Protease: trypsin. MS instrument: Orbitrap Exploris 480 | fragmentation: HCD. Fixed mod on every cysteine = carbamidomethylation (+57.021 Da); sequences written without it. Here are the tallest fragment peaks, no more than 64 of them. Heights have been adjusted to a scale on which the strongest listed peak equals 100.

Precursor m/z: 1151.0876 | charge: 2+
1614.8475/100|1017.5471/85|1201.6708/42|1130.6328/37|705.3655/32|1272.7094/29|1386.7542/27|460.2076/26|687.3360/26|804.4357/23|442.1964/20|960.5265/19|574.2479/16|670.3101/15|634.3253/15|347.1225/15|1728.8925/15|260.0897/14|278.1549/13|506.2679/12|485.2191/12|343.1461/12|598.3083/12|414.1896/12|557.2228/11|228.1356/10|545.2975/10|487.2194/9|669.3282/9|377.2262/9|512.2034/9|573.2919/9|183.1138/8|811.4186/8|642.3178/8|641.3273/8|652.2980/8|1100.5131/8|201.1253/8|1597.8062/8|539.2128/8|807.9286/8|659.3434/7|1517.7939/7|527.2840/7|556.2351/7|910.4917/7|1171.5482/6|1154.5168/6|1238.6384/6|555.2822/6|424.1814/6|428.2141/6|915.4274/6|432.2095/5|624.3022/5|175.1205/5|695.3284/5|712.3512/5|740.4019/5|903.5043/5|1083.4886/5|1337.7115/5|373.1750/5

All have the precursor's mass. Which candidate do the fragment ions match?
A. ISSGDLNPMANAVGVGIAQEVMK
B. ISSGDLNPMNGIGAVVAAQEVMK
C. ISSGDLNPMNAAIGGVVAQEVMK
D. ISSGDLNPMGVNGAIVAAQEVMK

Answer: C
Number of matched b and y ions: 19 for A, 16 for B, 24 for C and 15 for D.

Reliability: 99%
Peak assignments: 1614.85 y(16) | 1017.55 y(10) | 1201.67 y(12) | 1130.63 y(11) | 705.37 y(6) | 1272.71 y(13) | 1386.75 y(14) | 460.21 b(5) | 687.34 b(7) | 804.44 y(7) | 442.20 b(5)-H2O | 960.53 y(9) | 670.31 b(7)-NH3 | 634.33 y(5) | 347.12 int(SSGD) | 1728.89 y(17) | 260.09 int(SGD) | 278.15 y(2) | 506.27 y(4) | 485.22 int(PMNAA) | 343.15 int(NPM) | 598.31 int(PMNAAI) | 228.14 int(LN) | 545.30 a(6) | 669.33 b(7)-H2O | 377.23 y(3) | 573.29 b(6) | 183.11 b(2)-H2O | 1100.51 b(11) | 201.13 b(2) | 807.93 y(16)^2+ | 659.34 a(7) | 1517.79 y(15) | 1171.55 b(12) | 1154.52 b(12)-NH3 | 555.28 b(6)-H2O | 428.21 int(VAQE) | 915.43 b(9) | 432.21 a(5) | 903.50 y(8) | 1083.49 b(11)-NH3 | 373.18 int(SGDL)